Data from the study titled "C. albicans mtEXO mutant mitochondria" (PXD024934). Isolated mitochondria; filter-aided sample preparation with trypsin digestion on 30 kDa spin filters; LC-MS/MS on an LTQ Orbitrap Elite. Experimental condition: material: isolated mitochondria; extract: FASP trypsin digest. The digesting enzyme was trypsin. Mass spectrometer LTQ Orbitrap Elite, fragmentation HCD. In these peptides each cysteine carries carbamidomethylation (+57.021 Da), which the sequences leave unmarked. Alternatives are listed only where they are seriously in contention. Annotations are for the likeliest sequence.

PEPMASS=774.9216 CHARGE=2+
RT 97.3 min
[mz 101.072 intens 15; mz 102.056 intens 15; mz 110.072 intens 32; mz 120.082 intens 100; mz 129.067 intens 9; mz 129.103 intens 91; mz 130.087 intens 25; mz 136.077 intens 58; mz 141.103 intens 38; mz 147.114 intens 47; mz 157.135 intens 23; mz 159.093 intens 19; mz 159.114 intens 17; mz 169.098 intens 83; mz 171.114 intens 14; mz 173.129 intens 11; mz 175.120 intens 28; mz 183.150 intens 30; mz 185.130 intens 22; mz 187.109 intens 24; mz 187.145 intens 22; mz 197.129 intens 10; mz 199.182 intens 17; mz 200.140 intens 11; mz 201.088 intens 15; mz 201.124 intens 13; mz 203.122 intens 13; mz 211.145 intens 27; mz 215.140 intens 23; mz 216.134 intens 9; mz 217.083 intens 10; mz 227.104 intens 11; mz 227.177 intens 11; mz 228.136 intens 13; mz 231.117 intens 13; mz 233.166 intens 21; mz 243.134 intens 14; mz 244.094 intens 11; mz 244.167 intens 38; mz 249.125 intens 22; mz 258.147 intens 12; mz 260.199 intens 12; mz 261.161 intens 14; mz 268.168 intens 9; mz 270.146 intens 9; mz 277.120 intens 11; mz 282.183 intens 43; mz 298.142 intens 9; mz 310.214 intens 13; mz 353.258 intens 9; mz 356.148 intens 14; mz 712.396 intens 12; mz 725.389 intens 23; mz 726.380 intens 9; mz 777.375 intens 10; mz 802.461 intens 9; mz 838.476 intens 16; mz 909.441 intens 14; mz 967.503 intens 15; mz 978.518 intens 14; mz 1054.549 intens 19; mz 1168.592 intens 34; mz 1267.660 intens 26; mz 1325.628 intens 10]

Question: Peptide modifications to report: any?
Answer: The answer is no.

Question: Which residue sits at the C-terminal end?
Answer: Lysine, written K.

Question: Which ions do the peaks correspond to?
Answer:
102.06 imm E
120.08 imm F
129.10 y1-H2O
130.09 y1-NH3
141.10 a2
147.11 y1
169.10 b2
258.15 internal-IGS
260.20 y2
282.18 b3
310.21 internal-PIV
725.39 y7
838.48 y8
1054.55 y10
1168.59 y11
1267.66 y12

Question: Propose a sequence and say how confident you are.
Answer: APIVNSEIGSFSSLK (99%)

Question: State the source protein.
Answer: Succinate dehydrogenase assembly factor 4, mitochondrial (SDH8, A0A1D8PGP5), residues 85 to 99.

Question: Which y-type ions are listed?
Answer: y1, y2, y7, y8, y10, y11 and y12.

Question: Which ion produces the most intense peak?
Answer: The identity of the m/z 120.082 peak is imm F: the immonium ion of phenylalanine.

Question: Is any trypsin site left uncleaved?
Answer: Missed sites: 0.